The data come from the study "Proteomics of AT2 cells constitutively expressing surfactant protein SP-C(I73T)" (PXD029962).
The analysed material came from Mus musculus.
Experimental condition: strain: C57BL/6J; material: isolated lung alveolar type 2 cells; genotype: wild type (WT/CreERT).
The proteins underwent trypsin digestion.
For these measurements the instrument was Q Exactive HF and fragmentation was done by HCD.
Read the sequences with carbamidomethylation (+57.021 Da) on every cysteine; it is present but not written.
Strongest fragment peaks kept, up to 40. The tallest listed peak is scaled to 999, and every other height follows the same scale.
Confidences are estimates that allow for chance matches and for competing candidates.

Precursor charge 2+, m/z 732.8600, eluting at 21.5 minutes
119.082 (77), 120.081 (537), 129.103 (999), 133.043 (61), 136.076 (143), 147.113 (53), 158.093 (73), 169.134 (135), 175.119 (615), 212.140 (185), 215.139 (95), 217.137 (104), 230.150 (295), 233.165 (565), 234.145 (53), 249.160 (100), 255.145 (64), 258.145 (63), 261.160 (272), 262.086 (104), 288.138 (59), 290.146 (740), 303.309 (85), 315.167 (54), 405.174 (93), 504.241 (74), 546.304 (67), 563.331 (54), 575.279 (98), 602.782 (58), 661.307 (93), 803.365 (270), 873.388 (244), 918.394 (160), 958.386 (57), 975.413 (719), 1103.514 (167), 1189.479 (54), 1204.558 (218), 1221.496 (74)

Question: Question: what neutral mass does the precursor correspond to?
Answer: The calculation (m/z − 1.00728) × 2 returns 1463.705 Da.

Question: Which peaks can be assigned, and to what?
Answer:
- y1 +R, 175.119
- y2 +D, 290.146
- y3 +D, 405.174
- y4 +V, 504.241
- y5 +A, 575.279
- y7 +NN, 803.365
- y8 +D, 918.394
- y9 +G, 975.413
- y10 +K, 1103.514
- y11 +T, 1204.558
- y11^2, 602.782
- b2 +FL, 261.160
- y1-NH3, 158.093
- y9-NH3, 958.386
- a2, 233.165
- internal-TK-H2O, 212.140
- internal-LT, 215.139
- internal-TK, 230.150
- imm. F, 120.081

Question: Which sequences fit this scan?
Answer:
1. FLTKGDNNAVDDR - high, 99%

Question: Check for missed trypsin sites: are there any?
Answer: Cleavage was missed after K4, for a total of 1.

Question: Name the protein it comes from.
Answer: Signal peptidase complex catalytic subunit SEC11A (Sec11a, Q9R0P6), residues 111 to 123.

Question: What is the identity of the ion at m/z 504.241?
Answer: The ion y4 gives the peak at m/z 504.241; it corresponds to the last 4 residues (VDDR), charge 1+.

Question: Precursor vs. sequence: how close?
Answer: With a calculated m/z of 732.8575, the error comes to +3.4 ppm.